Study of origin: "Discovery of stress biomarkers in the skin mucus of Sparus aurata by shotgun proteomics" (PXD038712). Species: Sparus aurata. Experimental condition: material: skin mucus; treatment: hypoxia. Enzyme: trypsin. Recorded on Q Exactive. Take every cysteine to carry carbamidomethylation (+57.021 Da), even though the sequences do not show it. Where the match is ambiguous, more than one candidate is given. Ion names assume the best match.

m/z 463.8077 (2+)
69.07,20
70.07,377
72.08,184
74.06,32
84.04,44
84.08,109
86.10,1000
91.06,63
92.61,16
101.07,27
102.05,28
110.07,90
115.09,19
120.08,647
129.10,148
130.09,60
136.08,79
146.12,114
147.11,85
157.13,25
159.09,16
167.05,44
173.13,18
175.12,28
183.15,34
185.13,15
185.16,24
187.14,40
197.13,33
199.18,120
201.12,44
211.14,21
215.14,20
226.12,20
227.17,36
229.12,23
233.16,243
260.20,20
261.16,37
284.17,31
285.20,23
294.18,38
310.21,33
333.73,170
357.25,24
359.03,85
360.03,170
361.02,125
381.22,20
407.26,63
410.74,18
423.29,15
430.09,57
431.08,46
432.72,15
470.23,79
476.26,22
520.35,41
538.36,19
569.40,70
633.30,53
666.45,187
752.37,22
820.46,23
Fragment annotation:
  147.11 y1 +K
  294.18 y2 +F
  310.21 b3 +IVP
  407.26 b4 +P
  520.35 b5 +L
  129.10 y1-H2O
  130.09 y1-NH3
  185.16 a2
  183.15 int. PL-CO
  197.13 int. VP
  199.18 int. LI-CO
  211.14 int. PL
  227.17 int. LI
  233.16 int. IF-CO
  261.16 int. IF
  70.07 immonium P
  72.08 immonium V
  84.08 immonium K-NH3
  86.10 immonium L/I
  120.08 immonium F
Match: IVPPLIFK
Certainty: 80%
Observed mass: 925.601 Da